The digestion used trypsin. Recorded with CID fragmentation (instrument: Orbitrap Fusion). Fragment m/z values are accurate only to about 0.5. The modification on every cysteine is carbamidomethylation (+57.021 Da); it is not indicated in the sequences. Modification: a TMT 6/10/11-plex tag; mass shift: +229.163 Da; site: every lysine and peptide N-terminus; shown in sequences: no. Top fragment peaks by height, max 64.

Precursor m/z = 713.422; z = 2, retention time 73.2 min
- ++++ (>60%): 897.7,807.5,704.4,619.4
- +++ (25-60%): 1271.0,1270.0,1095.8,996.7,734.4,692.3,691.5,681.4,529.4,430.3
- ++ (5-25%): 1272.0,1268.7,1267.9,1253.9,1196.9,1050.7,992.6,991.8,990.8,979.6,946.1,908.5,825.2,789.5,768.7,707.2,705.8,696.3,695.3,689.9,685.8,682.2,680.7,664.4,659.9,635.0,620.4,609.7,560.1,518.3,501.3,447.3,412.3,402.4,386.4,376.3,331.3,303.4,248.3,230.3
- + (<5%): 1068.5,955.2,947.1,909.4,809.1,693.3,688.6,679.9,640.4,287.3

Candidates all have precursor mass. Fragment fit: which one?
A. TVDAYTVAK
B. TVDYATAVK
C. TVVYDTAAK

C - TVVYDTAAK. The matched b and y ions number 8 for A, 6 for B and 16 for C.

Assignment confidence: very high
Peak annotations: [(807.5, "b5"), (619.4, "y4"), (897.7, "y6"), (704.4, "precursor-H2O(2+)"), (996.7, "y7"), (529.4, "b3"), (430.3, "b2"), (734.4, "y5"), (1095.8, "y8"), (376.3, "y1"), (331.3, "b1"), (447.3, "y2"), (979.6, "b7"), (1050.7, "b8"), (518.3, "y3"), (908.5, "b6"), (789.5, "b5-H2O"), (620.4, "y4 isotope"), (664.4, "a4"), (412.3, "b2-H2O"), (402.4, "a2"), (303.4, "a1"), (909.4, "b6 isotope")]